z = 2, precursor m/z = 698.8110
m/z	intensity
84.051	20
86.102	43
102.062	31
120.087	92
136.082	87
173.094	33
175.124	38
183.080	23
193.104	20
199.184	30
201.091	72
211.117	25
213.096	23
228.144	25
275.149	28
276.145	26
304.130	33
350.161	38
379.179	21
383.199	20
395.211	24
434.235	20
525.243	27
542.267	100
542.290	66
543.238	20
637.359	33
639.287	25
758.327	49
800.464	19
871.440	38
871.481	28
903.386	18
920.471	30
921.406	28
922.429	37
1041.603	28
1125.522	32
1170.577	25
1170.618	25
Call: AEAGFYTN[Deamidated]FGYR
Estimated confidence: 98%
Elemental formula: C65H85N15O20 | Precursor error: -1.5 ppm | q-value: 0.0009
Assigned peaks:
84.051	20	unknown
86.102	43	unknown
102.062	31	unknown
120.087	92	unknown
136.082	87	unknown
173.094	33	a2
175.124	38	y1
183.080	23	b2-H2O
193.104	20	unknown
199.184	30	unknown
201.091	72	b2
211.117	25	unknown
213.096	23	unknown
228.144	25	unknown
275.149	28	unknown
276.145	26	unknown
304.130	33	unknown
350.161	38	unknown
379.179	21	unknown
383.199	20	unknown
395.211	24	y3
434.235	20	unknown
525.243	27	y4-NH3
542.267	100	y4
542.290	66	unknown
543.238	20	unknown
637.359	33	unknown
639.287	25	b6
758.327	49	y6
800.464	19	unknown
871.440	38	unknown
871.481	28	unknown
903.386	18	y7-H2O
920.471	30	unknown
921.406	28	y7
922.429	37	unknown
1041.603	28	unknown
1125.522	32	y9
1170.577	25	unknown
1170.618	25	unknown

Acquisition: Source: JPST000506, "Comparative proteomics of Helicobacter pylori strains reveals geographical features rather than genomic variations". The sample: organism: Helicobacter pylori. Digestion protease: trypsin.